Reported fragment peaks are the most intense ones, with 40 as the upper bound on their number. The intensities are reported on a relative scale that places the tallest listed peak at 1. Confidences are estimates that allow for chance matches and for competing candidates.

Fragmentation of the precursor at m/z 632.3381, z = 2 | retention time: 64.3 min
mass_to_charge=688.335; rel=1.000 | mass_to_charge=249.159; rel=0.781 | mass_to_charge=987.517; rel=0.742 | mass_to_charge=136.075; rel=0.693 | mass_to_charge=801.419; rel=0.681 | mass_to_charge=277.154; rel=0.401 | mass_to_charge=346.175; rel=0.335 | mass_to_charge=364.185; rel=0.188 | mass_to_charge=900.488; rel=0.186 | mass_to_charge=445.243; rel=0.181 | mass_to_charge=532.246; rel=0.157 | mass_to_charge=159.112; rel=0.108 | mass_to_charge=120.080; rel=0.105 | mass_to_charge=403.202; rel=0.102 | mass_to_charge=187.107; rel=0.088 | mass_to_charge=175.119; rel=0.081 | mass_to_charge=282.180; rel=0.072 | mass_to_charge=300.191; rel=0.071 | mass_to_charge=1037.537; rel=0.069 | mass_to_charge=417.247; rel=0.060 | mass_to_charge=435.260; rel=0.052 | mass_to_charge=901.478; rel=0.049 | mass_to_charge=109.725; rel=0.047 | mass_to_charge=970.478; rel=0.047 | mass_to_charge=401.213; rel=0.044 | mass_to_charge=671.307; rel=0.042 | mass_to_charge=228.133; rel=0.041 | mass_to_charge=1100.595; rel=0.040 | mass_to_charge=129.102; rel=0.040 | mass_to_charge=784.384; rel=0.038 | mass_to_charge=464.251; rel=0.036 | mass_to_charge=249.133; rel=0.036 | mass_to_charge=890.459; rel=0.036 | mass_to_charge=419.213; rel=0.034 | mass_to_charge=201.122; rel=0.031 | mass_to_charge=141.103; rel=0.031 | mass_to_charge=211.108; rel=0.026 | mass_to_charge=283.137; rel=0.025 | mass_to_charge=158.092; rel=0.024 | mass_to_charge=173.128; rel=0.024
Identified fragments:
y(1) +R	175.119
y(3) +NN	403.202
y(4) +E	532.246
y(6) +GV	688.335
y(7) +I	801.419
y(7)^2	401.213
y(8) +V	900.488
y(9) +S	987.517
y(10) +L	1100.595
b(2) +YL	277.154
b(3) +S	364.185
y(1)-17	158.092
y(6)-17	671.307
b(3)-18	346.175
b(4)-18	445.243
a(2)	249.159
int SV-28	159.112
int LS-28	173.128
int SV	187.107
int LS	201.122
int LSV-18	282.180
int LSV	300.191
imm Y	136.075
Likeliest peptide: YLSVIGVENNR [0.99]
Modifications: none | Chemical formula: C55H90N16O18 | Calculated mass: 1262.6619 Da | Mass error: -0.2 ppm | Intensity explained: 89% | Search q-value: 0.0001 | Protein match: PsbP C-terminal domain-containing protein (AXG93_1881s1140, A0A176W5A0) | Protein positions: 225-235 | Measured neutral mass: 1262.662 Da | Order not shown by the fragments: G6-V7

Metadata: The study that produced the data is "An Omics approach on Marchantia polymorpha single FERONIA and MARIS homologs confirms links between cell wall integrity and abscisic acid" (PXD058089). Organism(s): Marchantia polymorpha. Sample conditions: run type: fraction series; material: thallus with rhizoids; pooled conditions: Tak-1, Tak-2, Mpfer-1, Mpmri-1; extract: strong cation exchange fractionation; fraction: SCX fraction 7. The proteins were cleaved with trypsin. MS2 spectra: HCD, acquired on Q Exactive Plus.